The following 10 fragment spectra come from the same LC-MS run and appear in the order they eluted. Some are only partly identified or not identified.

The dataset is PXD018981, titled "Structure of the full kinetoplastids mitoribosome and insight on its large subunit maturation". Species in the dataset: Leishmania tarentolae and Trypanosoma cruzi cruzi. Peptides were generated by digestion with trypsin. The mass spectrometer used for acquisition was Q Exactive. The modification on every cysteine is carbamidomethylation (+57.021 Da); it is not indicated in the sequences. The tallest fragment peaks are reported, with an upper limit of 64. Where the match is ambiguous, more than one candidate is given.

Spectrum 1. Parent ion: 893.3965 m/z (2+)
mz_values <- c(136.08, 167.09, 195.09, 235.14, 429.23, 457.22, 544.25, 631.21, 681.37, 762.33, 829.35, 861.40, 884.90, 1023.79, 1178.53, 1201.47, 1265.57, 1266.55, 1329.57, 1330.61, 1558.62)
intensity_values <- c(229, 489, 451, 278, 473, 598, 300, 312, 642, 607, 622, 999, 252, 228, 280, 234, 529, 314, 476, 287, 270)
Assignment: YVGHSM[Oxidation]SDPDSQYRK [probable, 90%]
Peak identities: 136.08 [immonium Y] | 235.14 [a(2)] | 429.23 [a(4)] | 457.22 [b(4)] | 544.25 [b(5)] | 681.37 [y(5)] | 762.33 [y(13) 2+] | 829.35 [b(8)-CH4SO] | 861.40 [p-CH4SO 2+] | 1265.57 [y(11)-CH4SO] | 1329.57 [y(11)]

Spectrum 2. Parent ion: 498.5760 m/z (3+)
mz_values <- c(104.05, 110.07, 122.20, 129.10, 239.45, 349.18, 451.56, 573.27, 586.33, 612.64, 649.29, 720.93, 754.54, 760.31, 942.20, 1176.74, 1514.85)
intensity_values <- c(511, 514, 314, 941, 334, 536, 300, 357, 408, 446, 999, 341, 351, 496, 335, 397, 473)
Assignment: SLRQTMQGNESSR [probable, 90%]
Peak identities: 104.05 [immonium M] | 349.18 [y(3)] | 573.27 [b(10) 2+] | 586.33 [b(5)] | 649.29 [y(6)] | 760.31 [y(7)-NH3]

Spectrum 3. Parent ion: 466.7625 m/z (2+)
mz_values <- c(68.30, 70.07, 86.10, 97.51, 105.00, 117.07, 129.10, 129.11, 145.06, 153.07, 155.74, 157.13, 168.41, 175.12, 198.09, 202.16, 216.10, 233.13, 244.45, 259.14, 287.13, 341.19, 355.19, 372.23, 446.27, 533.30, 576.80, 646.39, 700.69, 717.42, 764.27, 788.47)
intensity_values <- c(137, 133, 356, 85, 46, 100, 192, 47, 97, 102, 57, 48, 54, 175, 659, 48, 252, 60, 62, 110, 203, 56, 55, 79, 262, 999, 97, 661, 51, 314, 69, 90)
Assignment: GSAALSSAIR [secure, 99%]
Peak identities: 86.10 [immonium L/I] | 117.07 [a(2)] | 145.06 [b(2)] | 175.12 [y(1)] | 198.09 [b(3)-H2O] | 216.10 [b(3)] | 259.14 [a(4)] | 287.13 [b(4)] | 446.27 [y(4)] | 533.30 [y(5)] | 646.39 [y(6)] | 717.42 [y(7)] | 788.47 [y(8)]

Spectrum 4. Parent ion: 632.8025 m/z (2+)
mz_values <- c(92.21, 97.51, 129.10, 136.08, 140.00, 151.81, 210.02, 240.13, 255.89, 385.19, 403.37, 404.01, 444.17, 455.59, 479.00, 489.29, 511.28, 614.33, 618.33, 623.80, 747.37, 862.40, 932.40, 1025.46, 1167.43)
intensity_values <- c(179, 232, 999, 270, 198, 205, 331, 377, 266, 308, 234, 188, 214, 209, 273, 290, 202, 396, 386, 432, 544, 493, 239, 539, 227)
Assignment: [Gln->pyro-Glu]-QKYDEERWK [secure, 99%]
Peak identities: 129.10 [y(1)-H2O] | 136.08 [immonium Y] | 240.13 [b(2)] | 385.19 [b(3)-H2O] | 489.29 [y(3)] | 618.33 [y(4)] | 623.80 [p-H2O 2+] | 747.37 [y(5)] | 862.40 [y(6)] | 932.40 [b(7)] | 1025.46 [y(7)]

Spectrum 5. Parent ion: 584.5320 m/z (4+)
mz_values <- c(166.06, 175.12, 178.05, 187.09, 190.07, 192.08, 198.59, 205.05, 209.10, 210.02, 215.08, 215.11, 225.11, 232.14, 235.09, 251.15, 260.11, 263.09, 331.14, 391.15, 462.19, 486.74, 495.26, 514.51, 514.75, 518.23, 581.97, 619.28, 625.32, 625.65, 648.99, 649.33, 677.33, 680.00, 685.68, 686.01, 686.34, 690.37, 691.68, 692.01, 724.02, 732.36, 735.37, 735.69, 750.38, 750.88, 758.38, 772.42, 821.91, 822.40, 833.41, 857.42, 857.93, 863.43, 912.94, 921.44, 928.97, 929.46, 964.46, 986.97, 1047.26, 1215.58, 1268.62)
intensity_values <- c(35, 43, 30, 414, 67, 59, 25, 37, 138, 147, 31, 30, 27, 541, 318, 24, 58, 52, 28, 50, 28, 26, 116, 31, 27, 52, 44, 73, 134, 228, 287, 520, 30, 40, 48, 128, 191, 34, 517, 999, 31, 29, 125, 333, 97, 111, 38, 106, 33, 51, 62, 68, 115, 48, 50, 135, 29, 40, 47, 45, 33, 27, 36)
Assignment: MMQAMSRPLNADRTITGNDGR [secure, 99%]
Peak identities: 175.12 [y(1)] | 215.11 [y(2)-NH3] | 232.14 [y(2)] | 235.09 [a(2)] | 260.11 [int MQ] | 263.09 [b(2)] | 331.14 [int MQA] | 391.15 [b(3)] | 462.19 [b(4)] | 486.74 [y(9)-NH3 2+] | 495.26 [y(9) 2+] | 518.23 [y(5)] | 619.28 [y(6)] | 625.32 [y(17) 3+] | 625.65 [b(17) 3+] | 648.99 [y(18) 3+] | 649.33 [y(18) 3+ iso1] | 691.68 [y(19) 3+] | 692.01 [y(19) 3+ iso1] | 732.36 [y(7)] | 750.38 [y(14) 2+] | 750.88 [y(14) 2+ iso1] | 833.41 [y(8)] | 863.43 [y(16)-NH3 2+]

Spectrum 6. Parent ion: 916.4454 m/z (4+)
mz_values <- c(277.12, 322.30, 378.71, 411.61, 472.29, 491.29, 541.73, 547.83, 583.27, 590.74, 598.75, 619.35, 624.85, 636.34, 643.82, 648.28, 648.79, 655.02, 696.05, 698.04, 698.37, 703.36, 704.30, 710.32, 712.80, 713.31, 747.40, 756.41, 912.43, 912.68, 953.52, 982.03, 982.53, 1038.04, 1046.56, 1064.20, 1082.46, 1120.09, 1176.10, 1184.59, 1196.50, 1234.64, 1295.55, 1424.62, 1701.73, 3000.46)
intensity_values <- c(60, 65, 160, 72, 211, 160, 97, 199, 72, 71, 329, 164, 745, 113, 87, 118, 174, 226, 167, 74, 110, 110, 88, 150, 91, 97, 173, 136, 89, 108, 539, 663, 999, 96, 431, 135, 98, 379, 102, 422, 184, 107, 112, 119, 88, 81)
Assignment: MGPTSHVNEENVEFEGPSTPTRGDLPKHFPTVR [probable, 90%]
Peak identities: 277.12 [int EF] | 378.71 [y(6) 2+] | 472.29 [y(4)] | 491.29 [y(8) 2+] | 541.73 [b(10) 2+] | 547.83 [y(9) 2+] | 598.75 [b(11) 2+] | 619.35 [y(5)] | 624.85 [y(11)-H2O 2+] | 648.28 [b(12) 2+] | 648.79 [b(12) 2+ iso1] | 655.02 [y(18) 3+] | 698.04 [y(19) 3+] | 698.37 [y(19) 3+ iso1] | 704.30 [b(13)-NH3 2+] | 710.32 [b(7)] | 712.80 [b(13) 2+] | 756.41 [y(6)] | 953.52 [y(17) 2+] | 982.03 [y(18) 2+] | 982.53 [y(18) 2+ iso1] | 1038.04 [y(19)-NH3 2+] | 1046.56 [y(19) 2+] | 1082.46 [b(10)] | 1120.09 [y(20) 2+] | 1176.10 [y(21)-NH3 2+] | 1184.59 [y(21) 2+] | 1196.50 [b(11)] | 1295.55 [b(12)] | 1424.62 [b(13)]

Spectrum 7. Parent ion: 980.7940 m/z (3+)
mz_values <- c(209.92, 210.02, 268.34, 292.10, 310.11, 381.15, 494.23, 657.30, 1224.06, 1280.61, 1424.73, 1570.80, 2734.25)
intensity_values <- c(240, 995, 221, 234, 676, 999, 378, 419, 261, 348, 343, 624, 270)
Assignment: GDHALYYGTYDNPSLQDEDRIQIEK [uncertain, 60%]
Peak identities: 292.10 [b(3)-H2O] | 310.11 [b(3)] | 381.15 [b(4)] | 494.23 [b(5)] | 657.30 [b(6)] | 1280.61 [y(21) 2+] | 1570.80 [y(13)]

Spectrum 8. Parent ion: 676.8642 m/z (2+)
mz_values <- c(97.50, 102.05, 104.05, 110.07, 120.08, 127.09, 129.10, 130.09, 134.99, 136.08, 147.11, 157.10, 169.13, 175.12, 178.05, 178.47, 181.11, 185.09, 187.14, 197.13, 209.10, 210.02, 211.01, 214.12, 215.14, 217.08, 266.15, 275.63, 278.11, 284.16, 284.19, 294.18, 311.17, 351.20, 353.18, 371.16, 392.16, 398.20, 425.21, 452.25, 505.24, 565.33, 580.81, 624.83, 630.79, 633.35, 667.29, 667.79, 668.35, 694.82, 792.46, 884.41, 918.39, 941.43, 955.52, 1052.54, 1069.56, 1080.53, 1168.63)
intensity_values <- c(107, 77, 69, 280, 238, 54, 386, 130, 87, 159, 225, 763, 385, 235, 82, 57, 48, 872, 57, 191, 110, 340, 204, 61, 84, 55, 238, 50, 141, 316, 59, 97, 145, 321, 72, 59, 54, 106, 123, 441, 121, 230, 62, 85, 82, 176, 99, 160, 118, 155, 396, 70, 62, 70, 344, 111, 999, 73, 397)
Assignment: SPVNYNLLTGFK [secure, 99%]
Peak identities: 120.08 [immonium F] | 129.10 [y(1)-H2O] | 130.09 [y(1)-NH3] | 136.08 [immonium Y] | 147.11 [y(1)] | 157.10 [a(2)] | 169.13 [int PV-CO] | 185.09 [b(2)] | 187.14 [int LT-CO] | 197.13 [int PV] | 214.12 [int VN] | 215.14 [int LT] | 266.15 [b(3)-H2O] | 278.11 [int NY] | 284.16 [b(3)] | 294.18 [y(2)] | 311.17 [int PVN] | 351.20 [y(3)] | 392.16 [int NYN] | 398.20 [b(4)] | 452.25 [y(4)] | 505.24 [int NYNL] | 565.33 [y(5)] | 624.83 [y(11)-NH3 2+] | 633.35 [y(11) 2+] | 668.35 [p-NH3 2+] | 792.46 [y(7)] | 955.52 [y(8)] | 1052.54 [y(9)-NH3] | 1069.56 [y(9)] | 1168.63 [y(10)]

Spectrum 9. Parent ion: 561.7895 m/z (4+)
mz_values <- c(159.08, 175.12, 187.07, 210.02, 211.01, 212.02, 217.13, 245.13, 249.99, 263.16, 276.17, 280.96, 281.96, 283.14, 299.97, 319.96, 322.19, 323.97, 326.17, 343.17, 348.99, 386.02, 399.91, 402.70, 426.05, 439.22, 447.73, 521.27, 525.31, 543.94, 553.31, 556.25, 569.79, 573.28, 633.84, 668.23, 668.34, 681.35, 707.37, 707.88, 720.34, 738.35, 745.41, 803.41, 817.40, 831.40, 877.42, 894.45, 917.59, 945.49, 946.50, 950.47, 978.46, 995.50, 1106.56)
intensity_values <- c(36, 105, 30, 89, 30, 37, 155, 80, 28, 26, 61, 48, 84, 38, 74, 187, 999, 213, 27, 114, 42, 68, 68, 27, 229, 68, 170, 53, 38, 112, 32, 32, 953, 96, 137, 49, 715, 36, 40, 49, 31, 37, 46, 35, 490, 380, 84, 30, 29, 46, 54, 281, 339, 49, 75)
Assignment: GERPLDYFKPFPGFRDFR [secure, 99%]
Peak identities: 159.08 [a(2)] | 175.12 [y(1)] | 187.07 [b(2)] | 217.13 [int PF-CO] | 245.13 [int PF] | 276.17 [int FK] | 322.19 [y(2)] | 326.17 [int PLD] | 343.17 [b(3)] | 439.22 [y(7)-NH3 2+] | 447.73 [y(7) 2+] | 521.27 [y(8) 2+] | 525.31 [a(5)] | 553.31 [b(5)] | 569.79 [y(9) 2+] | 573.28 [int PGFRD] | 633.84 [y(10) 2+] | 668.34 [b(6)] | 707.37 [y(11) 2+] | 707.88 [y(11) 2+ iso1] | 720.34 [int PGFRDF] | 803.41 [a(7)] | 817.40 [b(14)-H2O 2+] | 831.40 [b(7)] | 877.42 [y(7)-NH3] | 894.45 [y(7)] | 950.47 [a(8)] | 978.46 [b(8)] | 1106.56 [b(9)]

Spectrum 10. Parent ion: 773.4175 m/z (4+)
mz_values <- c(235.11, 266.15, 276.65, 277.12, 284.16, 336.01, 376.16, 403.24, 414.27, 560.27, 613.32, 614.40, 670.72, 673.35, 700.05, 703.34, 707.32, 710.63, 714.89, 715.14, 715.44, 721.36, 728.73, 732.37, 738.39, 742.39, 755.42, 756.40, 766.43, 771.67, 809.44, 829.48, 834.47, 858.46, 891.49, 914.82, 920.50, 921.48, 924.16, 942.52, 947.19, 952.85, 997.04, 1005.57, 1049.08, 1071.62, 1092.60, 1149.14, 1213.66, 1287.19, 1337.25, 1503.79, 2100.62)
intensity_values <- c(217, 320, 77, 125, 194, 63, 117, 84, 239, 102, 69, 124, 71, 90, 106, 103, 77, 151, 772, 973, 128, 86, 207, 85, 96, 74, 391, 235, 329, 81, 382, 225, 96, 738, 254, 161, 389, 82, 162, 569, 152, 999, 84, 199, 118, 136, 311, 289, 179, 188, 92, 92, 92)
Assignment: SFPSVFELSSPSRWNIGKELNTLTKPR [secure, 99%]
Peak identities: 235.11 [b(2)] | 266.15 [int PSV-H2O] | 277.12 [int FE] | 284.16 [int PSV] | 560.27 [int PSVFE] | 614.40 [y(5)] | 670.72 [y(17) 3+] | 673.35 [int PSVFEL] | 714.89 [y(25) 4+] | 715.14 [y(25) 4+ iso1] | 715.44 [y(6)] | 728.73 [y(19) 3+] | 766.43 [y(20) 3+] | 809.44 [y(21) 3+] | 829.48 [y(7)] | 858.46 [y(22) 3+] | 891.49 [y(23) 3+] | 920.50 [y(24) 3+] | 952.85 [y(25) 3+] | 997.04 [y(17)-NH3 2+] | 1005.57 [y(17) 2+] | 1049.08 [y(18) 2+] | 1071.62 [y(9)] | 1092.60 [y(19) 2+] | 1149.14 [y(20) 2+] | 1213.66 [y(21) 2+] | 1287.19 [y(22) 2+]